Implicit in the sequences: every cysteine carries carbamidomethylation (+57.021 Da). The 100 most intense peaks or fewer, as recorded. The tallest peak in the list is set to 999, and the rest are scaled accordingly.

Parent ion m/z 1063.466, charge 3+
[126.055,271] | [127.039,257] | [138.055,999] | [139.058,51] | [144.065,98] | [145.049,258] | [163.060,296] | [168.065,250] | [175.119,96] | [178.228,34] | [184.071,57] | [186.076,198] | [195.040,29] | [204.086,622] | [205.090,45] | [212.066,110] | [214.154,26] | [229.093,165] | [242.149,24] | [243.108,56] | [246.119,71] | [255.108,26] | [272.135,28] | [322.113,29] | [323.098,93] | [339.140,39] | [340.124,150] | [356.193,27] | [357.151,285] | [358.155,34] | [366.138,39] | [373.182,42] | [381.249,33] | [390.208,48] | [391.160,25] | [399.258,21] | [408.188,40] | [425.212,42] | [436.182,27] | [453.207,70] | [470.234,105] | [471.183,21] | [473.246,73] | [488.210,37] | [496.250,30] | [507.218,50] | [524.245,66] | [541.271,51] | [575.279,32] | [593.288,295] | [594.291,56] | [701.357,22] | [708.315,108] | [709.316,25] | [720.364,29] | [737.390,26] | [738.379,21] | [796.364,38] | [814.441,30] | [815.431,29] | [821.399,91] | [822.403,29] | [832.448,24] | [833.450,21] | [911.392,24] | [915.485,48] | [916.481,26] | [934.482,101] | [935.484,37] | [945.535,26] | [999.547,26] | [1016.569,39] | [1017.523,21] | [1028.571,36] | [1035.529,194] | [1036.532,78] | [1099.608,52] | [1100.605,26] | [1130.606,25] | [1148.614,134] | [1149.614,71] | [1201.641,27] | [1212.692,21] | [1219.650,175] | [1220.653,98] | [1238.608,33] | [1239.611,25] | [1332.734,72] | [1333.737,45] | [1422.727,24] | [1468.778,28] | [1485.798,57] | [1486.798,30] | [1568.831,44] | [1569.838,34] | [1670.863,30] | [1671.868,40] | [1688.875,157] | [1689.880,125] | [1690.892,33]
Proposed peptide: NNQLALTLIDTN(HexNAc2Hex8)R
Confidence: strong, 90%
Molecular formula: C126H214N22O72 | Share of listed intensity explained: 52% | Cleavages seen: 7 of 12 | Observed mass: 3187.376 Da | Order not fixed by the main ion series: T7-D10, T11-N12
Labelled peaks: ox HexNAc fragment = 138.055, ox HexNAc fragment+i = 139.058, ox HexNAc fragment = 144.065, ox HexNAc-2H2O = 168.065, y1 = 175.119, ox HexNAc-H2O = 186.076, ox HexNAc = 204.086, ox HexNAc+i = 205.090, b2-NH3 = 212.066, int QL-CO = 214.154, b2 = 229.093, int QL = 242.149, int NQ = 243.108, y2-NH3 = 272.135, b3-H2O = 339.140, b3-NH3 = 340.124, int NQL = 356.193, b3 = 357.151, b3+i = 358.155, ox HexHexNAc = 366.138, y3-NH3 = 373.182, y3 = 390.208, int LALT = 399.258, b4-NH3 = 453.207, b4 = 470.234, y4-NH3 = 488.210, b5-NH3 = 524.245, b5 = 541.271, b7-H2O = 737.390, b7-NH3 = 738.379, y7-H2O = 814.441, y7-NH3 = 815.431, y7 = 832.448, y7+i = 833.450, y8 = 945.535, y9-NH3 = 999.547, y9 = 1016.569, Y0 = 1485.798, Y0+i = 1486.798, Y1 = 1688.875, Y1+i = 1689.880, Y1+2i = 1690.892

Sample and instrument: The sample analysed here came from Homo sapiens. Sample conditions: material: ErbB2 immunoprecipitate, gel band. Digestion enzyme: trypsin. Tandem mass spectra were obtained on Orbitrap Fusion by means of HCD fragmentation.